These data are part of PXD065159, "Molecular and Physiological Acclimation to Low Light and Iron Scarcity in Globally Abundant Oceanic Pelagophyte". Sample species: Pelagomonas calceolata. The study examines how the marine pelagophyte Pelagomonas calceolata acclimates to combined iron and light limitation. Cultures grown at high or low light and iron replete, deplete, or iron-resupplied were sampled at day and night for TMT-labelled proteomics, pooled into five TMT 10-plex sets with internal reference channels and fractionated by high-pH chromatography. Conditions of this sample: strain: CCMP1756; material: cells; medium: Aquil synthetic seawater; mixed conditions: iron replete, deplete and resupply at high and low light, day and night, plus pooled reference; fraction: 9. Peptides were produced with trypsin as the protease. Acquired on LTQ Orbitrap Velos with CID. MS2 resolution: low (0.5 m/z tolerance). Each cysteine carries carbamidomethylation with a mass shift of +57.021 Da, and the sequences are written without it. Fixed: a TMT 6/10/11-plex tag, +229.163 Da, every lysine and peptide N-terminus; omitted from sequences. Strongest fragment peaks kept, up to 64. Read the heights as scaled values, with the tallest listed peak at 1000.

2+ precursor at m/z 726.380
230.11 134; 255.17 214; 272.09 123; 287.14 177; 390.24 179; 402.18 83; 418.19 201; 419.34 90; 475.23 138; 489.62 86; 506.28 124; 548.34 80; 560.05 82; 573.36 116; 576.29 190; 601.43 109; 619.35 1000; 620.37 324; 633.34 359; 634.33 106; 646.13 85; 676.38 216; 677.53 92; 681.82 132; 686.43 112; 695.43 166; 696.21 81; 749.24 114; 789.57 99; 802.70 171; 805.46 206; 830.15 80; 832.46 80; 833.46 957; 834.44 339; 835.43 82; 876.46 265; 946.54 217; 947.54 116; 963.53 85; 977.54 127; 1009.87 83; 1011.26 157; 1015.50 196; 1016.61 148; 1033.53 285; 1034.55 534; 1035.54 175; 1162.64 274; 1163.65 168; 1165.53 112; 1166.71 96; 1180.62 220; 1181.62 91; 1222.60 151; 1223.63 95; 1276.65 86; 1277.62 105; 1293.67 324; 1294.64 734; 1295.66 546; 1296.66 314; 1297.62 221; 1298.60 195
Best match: GMGTGAELSFPR
Conf.: 0.99
Mods: only the fixed ones
Explained intensity: 63%
From protein: J domain-containing protein (PCAL00307_LOCUS17455, A0A7S4A3P1)
Location: 365-376
Precursor neutral mass: 1450.745 Da
Fragment annotation: y2-NH3+ 255.17; y2+ 272.09; b1+ 287.14; a2+ 390.24; y3-NH3+ 402.18; b2+ 418.19; b3+ 475.23; y4+ 506.28; a4+ 548.34; b4+ 576.29; y5+ 619.35; y5+ 13C 620.37; b5+ 633.34; b5+ 13C 634.33; a6+ 676.38; b6-H2O+ 686.43; a7+ 805.46; b7+ 833.46; b7+ 13C 834.44; y8+ 876.46; b8+ 946.54; b8+ 13C 947.54; y9+ 977.54; b9-H2O+ 1015.50; b9-H2O+ 13C 1016.61; b9+ 1033.53; y10+ 1034.55; y10+ 13C 1035.54; b10-H2O+ 1162.64; b10-H2O+ 13C 1163.65; y11+ 1165.53; y11+ 13C 1166.71; b10+ 1180.62; b10+ 13C 1181.62; b11+ 1277.62